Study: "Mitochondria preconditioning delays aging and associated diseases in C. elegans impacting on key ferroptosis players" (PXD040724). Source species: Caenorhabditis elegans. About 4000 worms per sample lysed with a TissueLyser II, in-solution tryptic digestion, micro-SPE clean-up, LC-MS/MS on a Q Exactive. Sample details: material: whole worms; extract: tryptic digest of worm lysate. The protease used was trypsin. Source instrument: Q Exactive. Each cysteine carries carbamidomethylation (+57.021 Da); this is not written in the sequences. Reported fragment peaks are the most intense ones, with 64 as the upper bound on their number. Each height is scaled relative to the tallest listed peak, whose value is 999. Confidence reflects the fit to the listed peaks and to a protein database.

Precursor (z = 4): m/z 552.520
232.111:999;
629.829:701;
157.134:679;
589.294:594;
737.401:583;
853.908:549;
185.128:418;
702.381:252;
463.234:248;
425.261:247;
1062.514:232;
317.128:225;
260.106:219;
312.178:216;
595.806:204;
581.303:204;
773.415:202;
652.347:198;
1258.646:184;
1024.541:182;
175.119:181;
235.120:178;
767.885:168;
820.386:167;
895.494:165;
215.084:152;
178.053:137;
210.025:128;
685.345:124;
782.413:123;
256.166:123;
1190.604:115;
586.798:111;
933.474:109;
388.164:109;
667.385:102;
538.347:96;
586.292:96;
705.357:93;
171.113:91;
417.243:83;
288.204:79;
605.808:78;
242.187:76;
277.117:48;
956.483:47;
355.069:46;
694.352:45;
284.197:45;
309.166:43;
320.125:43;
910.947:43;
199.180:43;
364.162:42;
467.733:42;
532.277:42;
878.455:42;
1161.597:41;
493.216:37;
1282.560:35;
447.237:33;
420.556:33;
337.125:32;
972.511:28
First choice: CVGAIGDFEPHELDELLHR
Confidence: very high
Modifications: only the fixed ones
Calculated mass: 2206.0477 Da
Cleavages seen: 16 of 18
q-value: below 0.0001
Observed mass: 2206.051 Da
Annotation: a2 (232.111); y10 2+ (629.829); internal-AI-CO (157.134); y14 2+ (853.908); internal-AI (185.128); y11 3+ (463.234); y3 (425.261); b3 (317.128); b2 (260.106); y2 (312.178); y9 2+ (581.303); y10 (1258.646); y8 (1024.541); y1 (175.119); internal-PH (235.120); y12 2+ (767.885); y7 (895.494); y11-H2O 2+ (685.345); y6 (782.413); b4 (388.164); y5 (667.385); y4 (538.347); internal-IG (171.113); internal-FE (277.117); y11 2+ (694.352); internal-GDF (320.125); internal-EPH (364.162); y9 (1161.597)